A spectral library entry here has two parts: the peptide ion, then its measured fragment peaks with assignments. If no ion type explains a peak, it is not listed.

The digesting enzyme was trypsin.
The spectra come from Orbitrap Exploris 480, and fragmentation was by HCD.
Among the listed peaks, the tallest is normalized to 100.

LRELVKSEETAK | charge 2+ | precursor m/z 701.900
129.103 32 y1-H2O
130.087 11 y1-NH3
147.114 26 y1
218.152 23 y2
253.168 16 b2-NH3
270.192 9 b2
319.198 39 y3
448.246 13 y4
542.808 9 b9(2+)
584.328 10 b10-H2O(2+)
593.332 16 b10(2+)
611.392 40 b5
619.846 22 b11-H2O(2+)
628.848 37 b11(2+)
664.313 19 y6
692.898 100 precursor-H2O(2+)
739.489 27 b6
955.566 24 b8
1084.606 47 b9
1133.620 11 y10
1185.666 18 b10
1256.700 13 b11
Assignment confidence: 99%

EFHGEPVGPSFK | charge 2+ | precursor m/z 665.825
110.072 62 immonium H
120.081 28 immonium F
129.103 58 y1-H2O
130.087 14 y1-NH3
147.114 26 y1
249.126 16 a2
324.132 12 HGE internal
396.170 20 b3-H2O
414.183 25 b3
475.734 20 b9(2+)
478.272 15 y4
527.773 100 y10(2+)
535.289 37 y5
582.236 26 b5-H2O
600.245 15 b5
601.312 13 y11(2+)
656.824 42 precursor-H2O(2+)
731.414 54 y7
860.451 14 y8
917.472 72 y9
1054.532 17 y10
1055.540 23 y10 M+1
Assignment confidence: 90%

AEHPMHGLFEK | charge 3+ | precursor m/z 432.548
102.056 20 immonium E
104.054 11 immonium M
110.072 70 immonium H
120.081 24 immonium F
129.103 100 y1-H2O
130.087 25 y1-NH3
147.113 39 y1
173.093 26 a2
365.701 15 y6(2+)
365.854 20 y9(3+)
380.668 12 b7(2+)
479.747 18 y8(2+)
593.333 19 y5
730.394 16 y6
958.486 13 y8
Assignment confidence: 99%

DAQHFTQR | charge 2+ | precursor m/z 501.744
101.072 32 immonium Q
110.072 41 immonium H
159.077 27 a2
175.120 17 y1
187.072 18 b2
200.104 3 AQ internal
285.137 5 HF internal
303.180 8 y2
315.130 5 b3
344.682 56 y5(2+)
399.706 23 y6-H2O(2+)
400.200 40 y6-NH3(2+)
404.228 35 y3
408.714 6 y6(2+)
424.196 12 a4
444.231 17 y7(2+)
452.191 15 b4
492.735 10 precursor-H2O(2+)
493.232 24 precursor-NH3(2+)
534.267 4 y4-NH3
551.297 100 y4
571.265 4 a5
599.258 6 b5
671.335 4 y5-NH3
688.356 95 y5
799.387 9 y6-NH3
816.415 16 y6
Assignment confidence: 99%